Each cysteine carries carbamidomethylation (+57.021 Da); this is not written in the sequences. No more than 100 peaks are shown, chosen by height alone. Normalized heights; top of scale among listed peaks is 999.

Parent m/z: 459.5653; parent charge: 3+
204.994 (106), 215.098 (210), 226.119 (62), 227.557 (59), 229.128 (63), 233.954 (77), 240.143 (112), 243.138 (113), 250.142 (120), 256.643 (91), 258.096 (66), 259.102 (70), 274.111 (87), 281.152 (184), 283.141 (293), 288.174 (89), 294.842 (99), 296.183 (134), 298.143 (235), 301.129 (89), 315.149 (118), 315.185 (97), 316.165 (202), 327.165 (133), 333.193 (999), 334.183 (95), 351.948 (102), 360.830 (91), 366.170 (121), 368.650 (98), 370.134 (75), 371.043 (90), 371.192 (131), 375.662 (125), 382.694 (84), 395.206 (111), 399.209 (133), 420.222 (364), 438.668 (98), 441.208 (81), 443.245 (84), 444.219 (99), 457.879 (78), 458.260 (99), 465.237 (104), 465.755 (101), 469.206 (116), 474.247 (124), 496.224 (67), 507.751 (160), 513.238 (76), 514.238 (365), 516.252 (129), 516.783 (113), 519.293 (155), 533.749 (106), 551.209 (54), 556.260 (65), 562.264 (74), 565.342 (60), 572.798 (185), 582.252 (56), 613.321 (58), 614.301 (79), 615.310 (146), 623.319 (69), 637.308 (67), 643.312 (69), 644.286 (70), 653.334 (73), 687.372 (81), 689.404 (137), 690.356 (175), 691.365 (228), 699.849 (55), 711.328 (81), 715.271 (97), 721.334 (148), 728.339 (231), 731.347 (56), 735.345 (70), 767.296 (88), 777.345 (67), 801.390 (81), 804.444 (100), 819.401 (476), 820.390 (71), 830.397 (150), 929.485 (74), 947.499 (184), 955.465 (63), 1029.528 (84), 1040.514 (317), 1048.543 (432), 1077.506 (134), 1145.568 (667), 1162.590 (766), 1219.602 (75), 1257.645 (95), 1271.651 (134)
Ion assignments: 215.10: b2, 259.10: int GNS, 316.17: y2-NH3, 333.19: y2, 465.24: y8-H2O++, 474.25: y8++, 514.24: b10-NH3++, 516.25: y9-NH3++, 519.29: y4, 572.80: y10-H2O++, 690.36: y6, 801.39: y7-H2O, 819.40: y7, 929.49: y8-H2O, 947.50: y8, 1048.54: y9, 1145.57: y10-NH3, 1162.59: y10
ID: DVNTKEGNSVWK - 0.99
Calculated mass: 1375.6732 Da | Explained intensity: 38% | Cleavages seen: 7 of 11 | Taxon: Saccharomyces cerevisiae | Measured neutral mass: 1375.674 Da | Order not shown by the fragments: D1-V2, G7-N8, S9-V10, W11-K12

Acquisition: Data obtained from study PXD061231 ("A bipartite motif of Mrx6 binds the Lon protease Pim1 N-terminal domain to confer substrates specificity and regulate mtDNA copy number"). Source organism: Saccharomyces cerevisiae. Experimental condition: material: mitochondria. Proteins were cut into peptides with trypsin. Note that the instrument was impact II. Processing: isotope clusters collapsed and converted to charge 1; other peaks left as measured.